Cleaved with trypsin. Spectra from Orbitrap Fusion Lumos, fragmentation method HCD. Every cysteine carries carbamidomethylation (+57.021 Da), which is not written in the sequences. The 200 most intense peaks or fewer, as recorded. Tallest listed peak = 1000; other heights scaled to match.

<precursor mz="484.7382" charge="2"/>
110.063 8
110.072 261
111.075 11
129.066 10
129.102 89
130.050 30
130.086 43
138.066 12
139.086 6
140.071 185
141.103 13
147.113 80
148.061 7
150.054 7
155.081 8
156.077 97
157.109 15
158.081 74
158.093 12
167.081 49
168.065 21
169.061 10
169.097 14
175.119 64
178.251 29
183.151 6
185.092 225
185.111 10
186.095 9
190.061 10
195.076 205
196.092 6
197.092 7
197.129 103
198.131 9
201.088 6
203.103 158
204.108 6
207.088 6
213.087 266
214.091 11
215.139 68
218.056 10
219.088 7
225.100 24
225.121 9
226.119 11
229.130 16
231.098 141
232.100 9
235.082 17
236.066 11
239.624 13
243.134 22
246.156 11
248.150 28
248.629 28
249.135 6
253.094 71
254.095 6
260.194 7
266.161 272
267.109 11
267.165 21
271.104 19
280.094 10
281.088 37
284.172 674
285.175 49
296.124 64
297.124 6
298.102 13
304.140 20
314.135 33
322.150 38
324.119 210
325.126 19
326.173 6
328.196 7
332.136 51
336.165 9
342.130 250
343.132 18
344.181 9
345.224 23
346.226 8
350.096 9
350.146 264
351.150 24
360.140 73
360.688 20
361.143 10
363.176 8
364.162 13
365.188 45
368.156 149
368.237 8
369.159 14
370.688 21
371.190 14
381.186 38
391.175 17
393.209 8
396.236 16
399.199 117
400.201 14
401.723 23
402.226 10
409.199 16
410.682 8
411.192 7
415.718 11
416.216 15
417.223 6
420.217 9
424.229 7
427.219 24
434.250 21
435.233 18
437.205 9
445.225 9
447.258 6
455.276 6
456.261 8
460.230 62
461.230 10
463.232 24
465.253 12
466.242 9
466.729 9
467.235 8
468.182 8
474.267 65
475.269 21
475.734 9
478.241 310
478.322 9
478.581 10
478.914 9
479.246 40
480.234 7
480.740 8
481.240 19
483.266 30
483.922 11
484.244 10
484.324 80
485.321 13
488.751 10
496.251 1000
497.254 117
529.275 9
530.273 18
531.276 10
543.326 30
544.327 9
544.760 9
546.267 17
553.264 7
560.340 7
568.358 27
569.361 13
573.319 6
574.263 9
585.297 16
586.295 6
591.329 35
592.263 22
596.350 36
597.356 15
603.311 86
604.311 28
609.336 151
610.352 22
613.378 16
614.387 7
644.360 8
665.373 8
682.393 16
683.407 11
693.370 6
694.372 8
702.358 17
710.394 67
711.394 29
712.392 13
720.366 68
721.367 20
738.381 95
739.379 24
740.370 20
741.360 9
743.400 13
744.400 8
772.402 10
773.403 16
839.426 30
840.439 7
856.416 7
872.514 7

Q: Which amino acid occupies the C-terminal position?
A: Lysine, symbol K.

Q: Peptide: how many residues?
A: Number of residues: 8.

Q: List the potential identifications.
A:
1. ETEIPDHK [firm]

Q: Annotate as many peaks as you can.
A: immonium H at 110.07, immonium H+i at 111.08, y1-H2O at 129.10, y1-NH3 at 130.09, y1 at 147.11, a2 at 203.10, a2+i at 204.11, b2-H2O at 213.09, b2-H2O+i at 214.09, int. EI-CO at 215.14, int. DH-CO at 225.10, int. EI-H2O at 225.12, b2 at 231.10, b2+i at 232.10, y4-H2O^2 at 239.62, int. EI at 243.13, y4^2 at 248.63, int. DH at 253.09, int. DH+i at 254.10, y2-H2O at 266.16, y2-H2O+i at 267.17, y2 at 284.17, y2+i at 285.18, int. IPD at 326.17, b3-H2O at 342.13, b3-H2O+i at 343.13, int. TEI at 344.18, int. PDH at 350.15, int. PDH+i at 351.15, b3 at 360.14, y6-H2O^2 at 360.69, b3+i at 361.14, y3-H2O at 381.19, y3 at 399.20, y3+i at 400.20, y7^2 at 420.22, int. IPDH at 463.23, precursor-H2O^2 at 475.73, y4-H2O at 478.24, y4 at 496.25, y4+i at 497.25, y5-H2O at 591.33, y5 at 609.34, y6-H2O at 720.37, y6-H2O+i at 721.37, y6 at 738.38, y6+i at 739.38, y7 at 839.43
Probably mixed in: RPAASLNHEEVAR (3+), giving y1 at 175.12, y2 at 246.16, y3 at 345.22, b4 at 396.24, y4 at 474.27, b5 at 483.27, b6 at 596.35, y5 at 603.31, b7 at 710.39, y6 at 740.37